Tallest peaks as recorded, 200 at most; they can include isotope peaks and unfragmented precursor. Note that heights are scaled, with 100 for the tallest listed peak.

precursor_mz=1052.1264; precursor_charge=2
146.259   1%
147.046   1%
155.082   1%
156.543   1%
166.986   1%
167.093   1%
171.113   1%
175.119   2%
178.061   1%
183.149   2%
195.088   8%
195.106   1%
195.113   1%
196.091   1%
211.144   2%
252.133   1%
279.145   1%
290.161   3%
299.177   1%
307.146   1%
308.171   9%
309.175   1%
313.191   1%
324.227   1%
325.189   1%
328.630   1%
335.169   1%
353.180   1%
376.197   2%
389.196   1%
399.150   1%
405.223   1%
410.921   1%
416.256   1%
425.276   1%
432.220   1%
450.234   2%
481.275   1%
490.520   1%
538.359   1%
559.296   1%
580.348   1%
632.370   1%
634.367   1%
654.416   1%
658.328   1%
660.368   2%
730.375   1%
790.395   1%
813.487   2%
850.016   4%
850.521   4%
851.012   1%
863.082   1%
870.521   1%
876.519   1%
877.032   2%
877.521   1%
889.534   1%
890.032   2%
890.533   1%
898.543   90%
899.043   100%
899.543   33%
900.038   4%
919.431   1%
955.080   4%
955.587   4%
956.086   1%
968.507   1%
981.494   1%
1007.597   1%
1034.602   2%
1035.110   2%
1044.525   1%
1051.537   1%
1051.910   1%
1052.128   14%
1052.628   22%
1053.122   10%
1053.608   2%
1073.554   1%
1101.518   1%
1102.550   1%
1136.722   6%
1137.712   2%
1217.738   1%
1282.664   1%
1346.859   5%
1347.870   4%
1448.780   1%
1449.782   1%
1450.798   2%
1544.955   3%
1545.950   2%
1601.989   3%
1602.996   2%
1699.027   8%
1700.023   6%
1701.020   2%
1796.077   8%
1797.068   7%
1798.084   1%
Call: GHLPPGPTPLPLLGNLLQLR (very likely)
Error: +0.9 ppm | Measured neutral mass: 2102.238 Da | Order not fixed by the main ion series: G1-H2, P5-G6, P7-T8, P9-L10, P11-L13, G14-L19
Interpreted peaks:
| m/z | ion |
|---|---|
| 899.04 | y17^2 13C |
| 898.54 | y17^2 |
| 899.54 | y17^2 13C2 |
| 1052.63 | precursor^2 13C |
| 1052.13 | precursor^2 |
| 1053.12 | precursor^2 13C2 |
| 308.17 | b3 |
| 1699.03 | y16 |
| 1796.08 | y17 |
| 195.09 | b2 |
| 1797.07 | y17 13C |
| 1136.72 | y10 |
| 1700.02 | y16 13C |
| 1346.86 | y12 |
| 850.52 | y16^2 13C |
| 955.08 | y18^2 |
| 955.59 | y18^2 13C |
| 1347.87 | y12 13C |
| 850.02 | y16^2 |
| 900.04 | y17^2 13C3 |
| 1544.96 | y14 |
| 290.16 | b3-H2O |
| 1701.02 | y16 13C2 |
| 211.14 | int LP |
| 450.23 | int PPGPT |
| 175.12 | y1 |
| 1545.95 | y14 13C |
| 813.49 | y7 |
| 890.03 | y17-NH3^2 |
| 183.15 | int LP-CO |
| 956.09 | y18^2 13C2 |
| 1798.08 | y17 13C2 |
| 889.53 | y17-H2O^2 |
| 405.22 | b4 |
| 167.09 | a2 |
| 353.18 | int PGPT |
| 890.53 | y17-NH3^2 13C |
| 195.11 | int PP |
| 324.23 | int LPL |
| 252.13 | int PPG |
| 155.08 | int PG |
| 309.18 | b3 13C |
| 559.30 | b6 |
| 171.11 | int LG |
| 196.09 | b2 13C |

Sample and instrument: Sample organism: Homo sapiens. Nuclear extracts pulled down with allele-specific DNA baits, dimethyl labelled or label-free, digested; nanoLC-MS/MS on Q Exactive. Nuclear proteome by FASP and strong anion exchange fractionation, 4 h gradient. Sample details: strain: LoVo. Proteins were subjected to digestion with trypsin. The technique used to fragment the peptides was HCD.